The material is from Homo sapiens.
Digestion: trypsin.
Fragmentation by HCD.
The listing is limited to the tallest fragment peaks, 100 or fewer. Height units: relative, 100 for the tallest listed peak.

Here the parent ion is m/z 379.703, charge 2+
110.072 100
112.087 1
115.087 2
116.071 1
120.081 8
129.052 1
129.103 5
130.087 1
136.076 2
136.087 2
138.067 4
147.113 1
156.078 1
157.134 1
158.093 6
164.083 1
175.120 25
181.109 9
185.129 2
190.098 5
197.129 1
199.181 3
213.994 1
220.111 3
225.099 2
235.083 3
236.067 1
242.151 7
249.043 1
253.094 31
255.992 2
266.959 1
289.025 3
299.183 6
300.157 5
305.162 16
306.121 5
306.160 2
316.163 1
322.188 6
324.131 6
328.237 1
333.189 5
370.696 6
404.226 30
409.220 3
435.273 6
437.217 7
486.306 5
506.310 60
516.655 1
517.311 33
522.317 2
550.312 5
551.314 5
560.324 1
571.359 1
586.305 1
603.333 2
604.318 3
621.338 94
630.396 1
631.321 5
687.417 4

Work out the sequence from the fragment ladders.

Precursor m/z 379.703 at 2+ works out to 757.391 Da neutral mass.

Take water plus a proton (19.018) as the start and read the y series from the C-terminus:
y1 175.120: +156.102 = R
y2 322.188: +147.068 = F
y3 435.273: +113.085 = L/I
y4 506.310: +71.037 = A
y5 621.338: +115.028 = D
From the last y ion to the intact peptide (MH+): 137.06 = H

b series (read from the N-terminus; start 1.007, a proton):
b2 253.094: +252.087 = possibly D + H (order not shown)
b3 324.131: +71.037 = A
b4 437.217: +113.086 = L/I
Difference between MH+ less water and the last b ion: 303.17 = possibly F + R (order not shown)

The matched sequence, HDAIFR, has a theoretical mass of 757.387 Da. Note that the steps do not separate L from I.

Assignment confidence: firm, 98%
Assigned peaks:
| m/z | ion |
|---|---|
| 175.120 | y1 |
| 322.188 | y2 |
| 435.273 | y3 |
| 506.310 | y4 |
| 621.338 | y5 |
| 253.094 | b2 |
| 324.131 | b3 |
| 437.217 | b4 |
| 158.093 | y1-NH3 |
| 305.162 | y2-NH3 |
| 603.333 | y5-H2O |
| 235.083 | b2-H2O |
| 306.121 | b3-H2O |
| 225.099 | a2 |
| 409.220 | a4 |
| 370.696 | precursor-H2O^2+ |
| 157.134 | AI-CO internal |
| 185.129 | AI internal |
| 300.157 | DAI internal |
| 110.072 | immonium H |
| 112.087 | immonium R-NH3 |
| 120.081 | immonium F |